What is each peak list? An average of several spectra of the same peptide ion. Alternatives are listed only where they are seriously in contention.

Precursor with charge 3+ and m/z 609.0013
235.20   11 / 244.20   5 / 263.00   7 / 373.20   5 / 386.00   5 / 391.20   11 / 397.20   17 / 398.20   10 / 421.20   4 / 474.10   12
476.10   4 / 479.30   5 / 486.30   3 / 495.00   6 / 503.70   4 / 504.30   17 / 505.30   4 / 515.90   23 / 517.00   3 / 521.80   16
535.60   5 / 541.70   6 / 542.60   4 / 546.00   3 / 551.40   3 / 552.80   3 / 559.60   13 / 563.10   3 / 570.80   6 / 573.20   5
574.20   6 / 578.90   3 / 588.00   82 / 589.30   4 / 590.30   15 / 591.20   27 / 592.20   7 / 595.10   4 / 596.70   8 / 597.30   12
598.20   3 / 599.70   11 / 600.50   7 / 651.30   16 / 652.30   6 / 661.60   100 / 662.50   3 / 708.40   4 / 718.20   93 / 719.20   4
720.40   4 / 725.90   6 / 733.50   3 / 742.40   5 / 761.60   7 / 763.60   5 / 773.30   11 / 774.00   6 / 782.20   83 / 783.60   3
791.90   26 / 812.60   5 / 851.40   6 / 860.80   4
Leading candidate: DFQLFGSPLGKDLLFK
Certainty: probable, 90%
Could also be: none
Elemental formula: C88H133N19O23
Explained intensity: 60%
Species: Rattus norvegicus
Marked peaks: {"763.60": "y(6)", "515.90": "y(9)²⁺", "559.60": "y(10)²⁺", "588.00": "y(11)²⁺", "661.60": "y(12)²⁺", "718.20": "y(13)²⁺", "782.20": "y(14)²⁺", "521.80": "y(14)³⁺", "263.00": "b(2)", "391.20": "b(3)", "504.30": "b(4)", "651.30": "b(5)", "708.40": "b(6)", "235.20": "a(2)", "505.30": "b(4) M+1", "652.30": "b(5) M+1"}

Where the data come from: Organism: Rattus norvegicus. Acquired with CID fragmentation. Fragment m/z values are accurate only to about 0.5.